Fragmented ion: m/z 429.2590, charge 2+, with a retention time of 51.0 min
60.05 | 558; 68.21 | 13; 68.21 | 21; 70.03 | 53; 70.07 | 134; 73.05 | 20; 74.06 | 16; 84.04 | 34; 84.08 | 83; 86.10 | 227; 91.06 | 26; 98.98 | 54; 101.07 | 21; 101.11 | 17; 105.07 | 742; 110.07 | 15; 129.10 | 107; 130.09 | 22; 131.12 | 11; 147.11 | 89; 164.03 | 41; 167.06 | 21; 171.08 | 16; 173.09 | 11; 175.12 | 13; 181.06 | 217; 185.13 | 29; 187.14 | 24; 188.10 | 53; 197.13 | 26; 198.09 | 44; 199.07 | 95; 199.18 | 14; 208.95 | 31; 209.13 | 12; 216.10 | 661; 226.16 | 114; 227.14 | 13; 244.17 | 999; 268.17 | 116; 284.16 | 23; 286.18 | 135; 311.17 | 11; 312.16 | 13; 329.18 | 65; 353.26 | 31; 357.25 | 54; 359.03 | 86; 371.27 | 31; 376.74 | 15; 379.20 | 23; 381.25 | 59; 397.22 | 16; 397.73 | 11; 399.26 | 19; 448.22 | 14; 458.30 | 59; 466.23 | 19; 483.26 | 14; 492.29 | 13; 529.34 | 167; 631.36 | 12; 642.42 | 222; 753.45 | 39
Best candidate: SQLATIPK - 0.99
PTMs: none
Elemental formula: C38H68N10O12
Monoisotopic mass: 856.5018 Da
Error: +1.9 ppm
Explained intensity: 71%
Protein match: Uncharacterized protein (LtaPh_0305800, A0A640K7D3)
Protein positions: 353-360
Protein's organism: Leishmania tarentolae
Observed mass: 856.503 Da
Peak annotations:
147.11,y(1)+
244.17,y(2)+
357.25,y(3)+
458.30,y(4)+
529.34,y(5)+
642.42,y(6)+
216.10,b(2)+
329.18,b(3)+
129.10,y(1)-H2O+
130.09,y(1)-NH3+
226.16,y(2)-H2O+
227.14,y(2)-NH3+
753.45,y(7)-NH3+
376.74,y(7)-H2O++
198.09,b(2)-H2O+
199.07,b(2)-NH3+
311.17,b(3)-H2O+
312.16,b(3)-NH3+
483.26,b(5)-H2O+
60.05,a(1)+
188.10,a(2)+
173.09,internal-AT
185.13,internal-LA
268.17,internal-LAT-H2O
286.18,internal-LAT
399.26,internal-LATI
70.07,imm. P
74.06,imm. T
84.04,imm. Q-NH3
84.08,imm. K-NH3
86.10,imm. L/I
101.07,imm. Q
101.11,imm. K

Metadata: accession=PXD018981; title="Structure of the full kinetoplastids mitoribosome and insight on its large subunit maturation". The study's record names Leishmania tarentolae and Trypanosoma cruzi cruzi. The protease used was trypsin. Mass spectrometer used: Q Exactive.